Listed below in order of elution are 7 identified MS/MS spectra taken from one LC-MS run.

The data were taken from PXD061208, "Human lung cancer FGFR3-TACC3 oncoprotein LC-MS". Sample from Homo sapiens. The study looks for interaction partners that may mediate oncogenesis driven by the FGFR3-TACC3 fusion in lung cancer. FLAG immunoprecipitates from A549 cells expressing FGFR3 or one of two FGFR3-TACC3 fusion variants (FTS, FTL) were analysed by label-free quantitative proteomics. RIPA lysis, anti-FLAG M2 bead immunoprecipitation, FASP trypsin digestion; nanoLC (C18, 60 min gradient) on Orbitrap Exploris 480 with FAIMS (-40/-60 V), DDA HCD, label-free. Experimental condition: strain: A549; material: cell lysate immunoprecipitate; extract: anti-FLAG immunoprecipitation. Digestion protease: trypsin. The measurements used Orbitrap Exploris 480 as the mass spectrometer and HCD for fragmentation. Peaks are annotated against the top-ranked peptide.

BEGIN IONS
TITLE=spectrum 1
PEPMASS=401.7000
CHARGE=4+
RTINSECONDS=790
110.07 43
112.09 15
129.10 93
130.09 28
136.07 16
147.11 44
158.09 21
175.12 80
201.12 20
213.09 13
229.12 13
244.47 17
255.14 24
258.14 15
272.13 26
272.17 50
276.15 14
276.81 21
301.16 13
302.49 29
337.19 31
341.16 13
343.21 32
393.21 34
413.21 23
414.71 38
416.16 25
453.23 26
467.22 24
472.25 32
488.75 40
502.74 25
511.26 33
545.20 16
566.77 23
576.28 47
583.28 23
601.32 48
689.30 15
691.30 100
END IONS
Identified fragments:
- y1 +R, 175.12
- y2 +P, 272.17
- y3 +A, 343.21
- y4 +E, 472.25
- b2 +RD, 272.13
- b7(2+), 467.22
- b8(2+) +A, 502.74
- b9(2+) +Q, 566.77
- y1-NH3, 158.09
- y2-NH3, 255.14
- y5-NH3, 583.28
- imm. H, 110.07
- imm. R-NH3, 112.09
Suggested sequence: RDHRPPC[+71.0371]AQEAPR
Estimated probability: 90%
Source protein: Sequestosome-1 (SQSTM1, Q13501); Protein's organism: Homo sapiens

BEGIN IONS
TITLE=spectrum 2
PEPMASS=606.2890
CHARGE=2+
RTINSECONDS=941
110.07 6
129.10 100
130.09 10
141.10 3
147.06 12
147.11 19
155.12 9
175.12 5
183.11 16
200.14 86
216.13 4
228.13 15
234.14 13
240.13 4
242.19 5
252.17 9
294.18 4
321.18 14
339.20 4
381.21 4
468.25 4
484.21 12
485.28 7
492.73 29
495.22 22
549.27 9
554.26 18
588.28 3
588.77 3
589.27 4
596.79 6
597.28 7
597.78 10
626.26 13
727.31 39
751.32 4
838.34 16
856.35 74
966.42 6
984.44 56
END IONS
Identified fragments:
- y1 +K, 147.11
- y2 +S, 234.14
- y3 +S, 321.18
- y4 +C[+71.0371], 495.22
- y5 +M, 626.26
- y6 +T, 727.31
- y7 +E, 856.35
- y8 +K, 984.44
- y8(2+), 492.73
- y9(2+) +L, 549.27
- b2 +NL, 228.13
- y1-H2O, 129.10
- y1-NH3, 130.09
- y2-H2O, 216.13
- y7-H2O, 838.34
- y8-H2O, 966.42
- y8-NH3(2+), 484.21
- b3-NH3, 339.20
- b4-NH3, 468.25
- a2, 200.14
- precursor-H2O(2+), 597.28
- precursor-NH3(2+), 597.78
- internal-LK, 242.19
Suggested sequence: NLKETMC[+71.0371]SSK
Estimated probability: 90%
Source protein: Unconventional myosin-Ic (MYO1C, O00159); Protein's organism: Homo sapiens

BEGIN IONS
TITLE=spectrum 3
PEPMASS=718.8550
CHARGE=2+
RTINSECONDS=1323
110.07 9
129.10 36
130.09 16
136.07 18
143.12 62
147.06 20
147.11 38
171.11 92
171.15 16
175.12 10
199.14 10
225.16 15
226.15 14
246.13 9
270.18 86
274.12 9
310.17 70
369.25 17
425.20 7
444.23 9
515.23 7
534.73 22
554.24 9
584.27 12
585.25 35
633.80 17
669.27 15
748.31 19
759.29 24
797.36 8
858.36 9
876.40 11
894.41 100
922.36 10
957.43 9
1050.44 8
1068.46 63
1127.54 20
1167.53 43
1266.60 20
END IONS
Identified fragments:
- y1 +K, 147.11
- y2 +Y, 310.17
- y3 +D, 425.20
- y4 +E, 554.24
- y5 +D, 669.27
- y6 +K, 797.36
- y7 +P, 894.41
- y8 +C[+71.0371], 1068.46
- y8(2+), 534.73
- y9 +V, 1167.53
- y9(2+), 584.27
- y10 +V, 1266.60
- y10(2+), 633.80
- b2 +AV, 171.11
- b3 +V, 270.18
- b4 +V, 369.25
- b10, 1127.54
- y1-H2O, 129.10
- y1-NH3, 130.09
- y7-H2O, 876.40
- y8-H2O, 1050.44
- a2, 143.12
- internal-VV-CO, 171.15
- internal-VV, 199.14
- internal-PK, 226.15
- internal-VC[+71.0371]-CO, 246.13
- internal-VC[+71.0371], 274.12
- internal-C[+71.0371]PKD, 515.23
- internal-PKDED, 585.25
- internal-PKDEDY, 748.31
- imm. Y, 136.07
Suggested sequence: AVVVC[+71.0371]PKDEDYK
Estimated probability: 90%
Source protein: Heterogeneous nuclear ribonucleoprotein U (HNRNPU, Q00839); Protein's organism: Homo sapiens

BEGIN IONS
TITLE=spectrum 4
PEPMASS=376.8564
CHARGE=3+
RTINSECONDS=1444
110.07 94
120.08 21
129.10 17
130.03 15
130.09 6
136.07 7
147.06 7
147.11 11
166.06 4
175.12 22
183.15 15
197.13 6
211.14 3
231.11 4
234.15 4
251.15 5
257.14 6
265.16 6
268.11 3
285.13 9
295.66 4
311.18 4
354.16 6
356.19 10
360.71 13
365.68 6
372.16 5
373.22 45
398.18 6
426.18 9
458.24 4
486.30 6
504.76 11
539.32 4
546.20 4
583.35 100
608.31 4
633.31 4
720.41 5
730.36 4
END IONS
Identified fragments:
- y1 +R, 175.12
- y3 +PT, 373.22
- y4 +I, 486.30
- y5 +P, 583.35
- y6 +H, 720.41
- y6(2+), 360.71
- y3-NH3, 356.19
- a1, 147.06
- internal-PI-CO, 183.15
- internal-PI, 211.14
- internal-FH-CO, 257.14
- internal-FH, 285.13
- internal-SFH-H2O, 354.16
- internal-SFH, 372.16
- imm. H, 110.07
- imm. F, 120.08
Suggested sequence: C[+71.0371]SFHPIPTR
Estimated probability: 90%
Source protein: Probable JmjC domain-containing histone demethylation protein 2C (JMJD1C, Q15652); Protein's organism: Homo sapiens

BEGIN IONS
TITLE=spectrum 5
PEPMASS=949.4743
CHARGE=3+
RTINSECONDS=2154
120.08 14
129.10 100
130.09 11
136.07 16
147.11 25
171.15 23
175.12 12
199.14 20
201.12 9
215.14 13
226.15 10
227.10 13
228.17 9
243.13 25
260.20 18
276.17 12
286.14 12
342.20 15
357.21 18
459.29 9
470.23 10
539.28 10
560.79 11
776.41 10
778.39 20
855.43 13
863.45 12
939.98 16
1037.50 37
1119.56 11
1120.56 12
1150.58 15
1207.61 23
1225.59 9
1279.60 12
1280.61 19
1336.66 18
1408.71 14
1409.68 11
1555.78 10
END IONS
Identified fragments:
- y1 +K, 147.11
- y2 +L, 260.20
- y4 +AQ, 459.29
- y7 +TTD, 776.41
- y8 +S, 863.45
- y10 +SS, 1037.50
- y11 +L, 1150.58
- y12 +G, 1207.61
- y13 +E, 1336.66
- b2 +VV, 199.14
- b7, 855.43
- b10 +PC[+71.0371]V, 1225.59
- y1-H2O, 129.10
- y1-NH3, 130.09
- b17-H2O(2+), 939.98
- a2, 171.15
- internal-VEG, 286.14
Suggested sequence: VVEC[+71.0371]KPQPC[+71.0371]VVSVEGLSSSTTDAQLK
Estimated probability: 90%
Source protein: RNA-binding protein 33 (RBM33, Q96EV2); Protein's organism: Homo sapiens

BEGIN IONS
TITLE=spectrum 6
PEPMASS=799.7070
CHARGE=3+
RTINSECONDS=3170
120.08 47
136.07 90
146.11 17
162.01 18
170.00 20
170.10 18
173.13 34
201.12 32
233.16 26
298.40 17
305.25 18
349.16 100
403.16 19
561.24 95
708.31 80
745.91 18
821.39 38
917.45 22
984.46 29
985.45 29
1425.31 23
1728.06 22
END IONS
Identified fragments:
- y2 +C[+71.0371]R, 349.16
- y4 +PD, 561.24
- y5 +F, 708.31
- y6 +L, 821.39
- b2 +SL, 201.12
- a2, 173.13
- imm. F, 120.08
- imm. Y, 136.07
Suggested sequence: SLGIENPVC[+71.0371]EVSNYLFPDC[+71.0371]R
Estimated probability: 90%
Source protein: Malonyl-CoA-acyl carrier protein transacylase, mitochondrial (MCAT, Q8IVS2); Protein's organism: Homo sapiens

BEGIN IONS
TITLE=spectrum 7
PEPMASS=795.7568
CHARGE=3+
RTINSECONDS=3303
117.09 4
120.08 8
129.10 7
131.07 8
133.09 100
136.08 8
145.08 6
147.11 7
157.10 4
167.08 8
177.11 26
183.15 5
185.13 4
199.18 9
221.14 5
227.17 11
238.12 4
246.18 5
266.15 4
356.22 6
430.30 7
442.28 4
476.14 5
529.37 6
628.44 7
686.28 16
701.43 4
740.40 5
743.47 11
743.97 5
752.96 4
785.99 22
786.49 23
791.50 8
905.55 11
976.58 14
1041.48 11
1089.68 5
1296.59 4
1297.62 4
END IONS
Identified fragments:
- y1 +K, 147.11
- y2 +V, 246.18
- y4 +AL, 430.30
- y5 +V, 529.37
- y6 +V, 628.44
- y7 +Y, 791.50
- y8 +N, 905.55
- y9 +A, 976.58
- y10 +L, 1089.68
- b2 +LL, 227.17
- b3 +E, 356.22
- b6 +PIC[+71.0371], 740.40
- b9 +DAD, 1041.48
- y1-H2O, 129.10
- a2, 199.18
- internal-C[+71.0371]DAD, 476.14
- internal-PIC[+71.0371]DAD, 686.28
- imm. Y, 136.08
Suggested sequence: LLEPIC[+71.0371]DADPSALANYVVALVK
Estimated probability: 90%
Source protein: RNA-binding protein 27 (RBM27, Q9P2N5); Protein's organism: Homo sapiens